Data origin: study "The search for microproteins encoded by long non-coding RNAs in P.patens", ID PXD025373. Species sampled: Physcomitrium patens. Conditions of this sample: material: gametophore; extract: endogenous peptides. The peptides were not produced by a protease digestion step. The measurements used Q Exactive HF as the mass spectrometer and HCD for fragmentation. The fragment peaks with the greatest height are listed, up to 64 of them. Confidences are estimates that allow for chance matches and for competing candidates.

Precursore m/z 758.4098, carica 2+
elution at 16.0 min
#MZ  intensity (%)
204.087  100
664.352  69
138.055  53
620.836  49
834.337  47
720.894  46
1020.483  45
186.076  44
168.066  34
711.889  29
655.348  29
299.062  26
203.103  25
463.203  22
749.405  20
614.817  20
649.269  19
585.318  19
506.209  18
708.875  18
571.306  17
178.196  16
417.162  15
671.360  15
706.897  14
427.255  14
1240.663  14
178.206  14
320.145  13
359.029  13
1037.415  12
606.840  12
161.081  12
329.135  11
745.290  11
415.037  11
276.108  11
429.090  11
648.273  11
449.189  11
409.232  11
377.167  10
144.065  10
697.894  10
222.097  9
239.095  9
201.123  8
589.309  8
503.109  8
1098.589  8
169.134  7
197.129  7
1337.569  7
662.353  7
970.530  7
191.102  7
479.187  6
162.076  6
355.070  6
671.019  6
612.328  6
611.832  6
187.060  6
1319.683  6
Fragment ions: y13 at 1319.683, y14++ +P at 708.875, b2 +VP at 197.129, b9 at 970.530, b10 +Q at 1098.589, b11++ +A at 585.318, b12 +A at 1240.663, b12++ at 620.836, b13++ +S at 664.352, b14++ +L at 720.894, b12-H2O++ at 611.832, b12-NH3++ at 612.328, b13-H2O++ at 655.348, b14-H2O++ at 711.889, a2 at 169.134, p-H2O++ at 749.405
Proposed peptide: VPTSKRTAEQAASLG (confidence 0.99)
Molecular formula: C63H110N20O23
Calculated mass: 1514.8053 Da
Error: -0.1 ppm
Explained intensity: 29%
Cleavages seen: 8 of 14
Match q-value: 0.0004
Neutral mass: 1514.805 Da
Order not fixed by the main ion series: T3-E9